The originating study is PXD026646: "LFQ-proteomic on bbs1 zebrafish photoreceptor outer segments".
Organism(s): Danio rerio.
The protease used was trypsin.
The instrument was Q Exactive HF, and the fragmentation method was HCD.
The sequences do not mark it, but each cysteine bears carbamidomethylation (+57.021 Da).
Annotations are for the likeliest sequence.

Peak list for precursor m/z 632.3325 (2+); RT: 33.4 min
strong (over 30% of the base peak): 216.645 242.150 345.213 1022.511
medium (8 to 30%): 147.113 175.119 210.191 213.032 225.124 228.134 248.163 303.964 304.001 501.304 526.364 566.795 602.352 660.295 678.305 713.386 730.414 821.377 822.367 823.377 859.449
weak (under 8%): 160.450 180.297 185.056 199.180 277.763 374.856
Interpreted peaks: {"1022.511": "y9", "345.213": "y3", "242.150": "b2", "225.124": "b2-NH3", "859.449": "y8", "602.352": "y6", "566.795": "y10-H2O^2", "730.414": "y7", "248.163": "y2", "713.386": "y7-NH3", "147.113": "y1", "501.304": "y5"}
Best hit: LQYEQTGVPTK
Chance of being right: 99%
Modifications: none; Monoisotopic mass: 1262.6507 Da; Precursor error: -0.2 ppm; Observed mass: 1262.650 Da